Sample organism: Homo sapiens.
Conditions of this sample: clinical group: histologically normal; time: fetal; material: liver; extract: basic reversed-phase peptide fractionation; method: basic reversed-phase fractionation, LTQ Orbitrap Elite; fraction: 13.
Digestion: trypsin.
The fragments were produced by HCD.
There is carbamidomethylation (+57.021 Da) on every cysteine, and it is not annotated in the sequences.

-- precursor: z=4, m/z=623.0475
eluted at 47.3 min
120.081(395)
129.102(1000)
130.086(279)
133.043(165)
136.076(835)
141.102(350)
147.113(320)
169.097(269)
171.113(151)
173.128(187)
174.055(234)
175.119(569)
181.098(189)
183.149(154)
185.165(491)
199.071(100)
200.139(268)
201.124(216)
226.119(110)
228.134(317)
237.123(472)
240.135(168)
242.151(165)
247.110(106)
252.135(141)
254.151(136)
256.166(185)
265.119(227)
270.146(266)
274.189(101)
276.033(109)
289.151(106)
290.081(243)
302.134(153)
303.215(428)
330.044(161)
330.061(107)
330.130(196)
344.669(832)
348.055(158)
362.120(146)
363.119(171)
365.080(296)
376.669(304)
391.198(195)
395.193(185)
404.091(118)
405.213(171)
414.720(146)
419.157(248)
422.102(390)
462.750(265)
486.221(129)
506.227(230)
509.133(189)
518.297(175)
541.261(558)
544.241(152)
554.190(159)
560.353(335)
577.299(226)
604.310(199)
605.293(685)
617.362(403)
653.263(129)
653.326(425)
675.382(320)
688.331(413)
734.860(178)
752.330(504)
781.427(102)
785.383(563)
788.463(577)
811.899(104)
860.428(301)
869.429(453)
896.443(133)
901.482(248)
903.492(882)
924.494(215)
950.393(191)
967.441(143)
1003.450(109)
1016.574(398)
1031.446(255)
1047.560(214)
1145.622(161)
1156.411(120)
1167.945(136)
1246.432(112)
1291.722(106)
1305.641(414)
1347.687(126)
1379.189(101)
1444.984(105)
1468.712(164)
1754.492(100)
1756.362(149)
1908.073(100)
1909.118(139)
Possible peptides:
1. FKDDVM(+15.99)PATYCEIDLDKEKR (99%)
Modifications: oxidation on M6; Matched intensity: 43%; Protein: Transmembrane 9 superfamily member 3 (TM9SF3, Q9HD45); Location: 98-117; Taxon: Homo sapiens; Neutral mass: 2488.161 Da
Fragment ions: y(7) 903.49, imm Y 136.08, b(5) 605.29, y(6) 788.46, y(1) 175.12, y(12)²⁺ 785.38, b(6) 752.33, y(14)²⁺ 869.43, y(2) 303.22, y(10)²⁺ 653.33, y(10) 1305.64, b(6)-CH4SO 688.33, y(8) 1016.57, imm F 120.08, y(4) 560.35, y(5) 675.38, b(6)²⁺ 376.67, y(14)-H2O²⁺ 860.43, int PAT 270.15, b(4) 506.23, a(5) 577.30, int DDV 330.13, b(3) 391.20, y(11)²⁺ 734.86, imm C(cam) 133.04, y(11) 1468.71, y(9) 1145.62, int TYCE 554.19, int PAT-H2O 252.14, b(9)-H2O 1003.45, y(13)-H2O²⁺ 811.90